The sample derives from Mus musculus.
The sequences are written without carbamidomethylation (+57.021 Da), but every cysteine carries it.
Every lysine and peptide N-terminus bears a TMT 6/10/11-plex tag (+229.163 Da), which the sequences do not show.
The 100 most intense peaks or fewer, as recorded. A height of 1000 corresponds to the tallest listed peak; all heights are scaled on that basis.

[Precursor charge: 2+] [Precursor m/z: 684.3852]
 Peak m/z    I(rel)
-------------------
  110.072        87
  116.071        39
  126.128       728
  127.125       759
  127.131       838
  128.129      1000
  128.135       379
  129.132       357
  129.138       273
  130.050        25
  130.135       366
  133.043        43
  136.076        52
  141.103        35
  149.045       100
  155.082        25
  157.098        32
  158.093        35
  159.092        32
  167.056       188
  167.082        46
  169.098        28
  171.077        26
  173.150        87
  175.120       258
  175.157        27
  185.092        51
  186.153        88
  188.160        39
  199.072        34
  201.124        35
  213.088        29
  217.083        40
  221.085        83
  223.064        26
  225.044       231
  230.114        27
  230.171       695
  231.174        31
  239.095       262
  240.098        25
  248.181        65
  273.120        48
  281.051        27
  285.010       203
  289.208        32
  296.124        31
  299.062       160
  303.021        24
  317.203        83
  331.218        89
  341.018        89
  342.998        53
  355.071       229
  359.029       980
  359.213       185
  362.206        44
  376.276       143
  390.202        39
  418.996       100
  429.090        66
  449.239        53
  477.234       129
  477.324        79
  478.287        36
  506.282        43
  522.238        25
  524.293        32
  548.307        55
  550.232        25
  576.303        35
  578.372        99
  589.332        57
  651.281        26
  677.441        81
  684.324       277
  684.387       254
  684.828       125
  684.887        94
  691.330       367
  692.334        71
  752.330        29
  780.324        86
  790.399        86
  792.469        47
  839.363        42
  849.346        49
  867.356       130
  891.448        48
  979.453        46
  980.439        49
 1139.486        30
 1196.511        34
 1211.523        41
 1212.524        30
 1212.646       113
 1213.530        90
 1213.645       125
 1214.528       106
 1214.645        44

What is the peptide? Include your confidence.
- SCVN(+0.98)VTTK - 99%

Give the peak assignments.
[(376.276, "y1"), (477.324, "y2"), (578.372, "y3"), (677.441, "y4"), (792.469, "y5"), (317.203, "b1"), (477.234, "b2"), (576.303, "b3"), (691.330, "b4"), (790.399, "b5"), (891.448, "b6"), (289.208, "a1"), (449.239, "a2"), (548.307, "a3"), (684.387, "precursor^2"), (133.043, "imm(C(cam))"), (230.171, "intact tag"), (126.128, "reporter"), (127.125, "reporter"), (127.131, "reporter"), (128.129, "reporter"), (128.135, "reporter"), (129.132, "reporter"), (129.138, "reporter"), (130.135, "reporter"), (231.174, "intact tag 13C"), (684.887, "precursor^2 13C"), (692.334, "b4 13C")]